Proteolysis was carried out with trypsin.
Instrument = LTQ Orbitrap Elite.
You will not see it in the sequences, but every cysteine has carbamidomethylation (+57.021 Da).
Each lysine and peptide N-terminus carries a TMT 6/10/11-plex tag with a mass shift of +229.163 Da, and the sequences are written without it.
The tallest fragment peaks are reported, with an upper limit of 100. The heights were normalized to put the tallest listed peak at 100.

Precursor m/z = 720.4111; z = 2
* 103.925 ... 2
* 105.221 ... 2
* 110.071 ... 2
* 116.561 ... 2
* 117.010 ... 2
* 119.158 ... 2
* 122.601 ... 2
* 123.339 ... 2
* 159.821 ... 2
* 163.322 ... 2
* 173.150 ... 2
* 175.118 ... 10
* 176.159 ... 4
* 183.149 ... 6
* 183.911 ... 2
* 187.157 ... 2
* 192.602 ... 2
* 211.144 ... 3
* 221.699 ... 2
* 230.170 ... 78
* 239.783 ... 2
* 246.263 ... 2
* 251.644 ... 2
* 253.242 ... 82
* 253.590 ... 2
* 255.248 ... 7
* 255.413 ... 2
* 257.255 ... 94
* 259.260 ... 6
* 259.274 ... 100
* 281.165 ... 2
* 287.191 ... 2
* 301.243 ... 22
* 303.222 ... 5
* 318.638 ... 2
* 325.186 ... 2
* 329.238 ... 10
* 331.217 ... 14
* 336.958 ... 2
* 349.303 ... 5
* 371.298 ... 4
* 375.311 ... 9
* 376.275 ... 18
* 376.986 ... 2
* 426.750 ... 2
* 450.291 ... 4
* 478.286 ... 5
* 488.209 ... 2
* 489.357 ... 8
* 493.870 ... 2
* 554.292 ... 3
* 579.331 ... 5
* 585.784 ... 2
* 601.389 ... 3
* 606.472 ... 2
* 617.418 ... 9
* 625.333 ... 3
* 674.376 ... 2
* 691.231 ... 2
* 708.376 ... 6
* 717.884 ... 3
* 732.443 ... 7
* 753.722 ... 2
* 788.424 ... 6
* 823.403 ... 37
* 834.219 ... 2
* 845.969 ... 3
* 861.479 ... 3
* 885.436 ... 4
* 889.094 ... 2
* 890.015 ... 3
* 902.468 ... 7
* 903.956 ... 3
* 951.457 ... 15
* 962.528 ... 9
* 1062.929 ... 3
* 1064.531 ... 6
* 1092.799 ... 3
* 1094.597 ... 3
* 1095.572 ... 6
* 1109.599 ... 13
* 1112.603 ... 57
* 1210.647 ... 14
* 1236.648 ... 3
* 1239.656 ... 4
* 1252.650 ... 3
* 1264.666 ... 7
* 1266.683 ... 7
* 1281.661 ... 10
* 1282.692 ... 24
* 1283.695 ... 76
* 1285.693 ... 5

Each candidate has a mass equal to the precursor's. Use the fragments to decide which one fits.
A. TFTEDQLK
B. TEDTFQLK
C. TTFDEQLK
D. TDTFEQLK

Result: A, TFTEDQLK. Tally of matched b and y ions: 14 for A, 8 for B, 10 for C and 8 for D.

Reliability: 0.99
Labelled peaks: 376.28 (y_1), 489.36 (y_2), 617.42 (y_3), 732.44 (y_4), 861.48 (y_5), 962.53 (y_6), 1109.60 (y_7), 331.22 (b_1), 478.29 (b_2), 579.33 (b_3), 708.38 (b_4), 823.40 (b_5), 951.46 (b_6), 1064.53 (b_7), 303.22 (a_1), 450.29 (a_2), 230.17 (whole tag)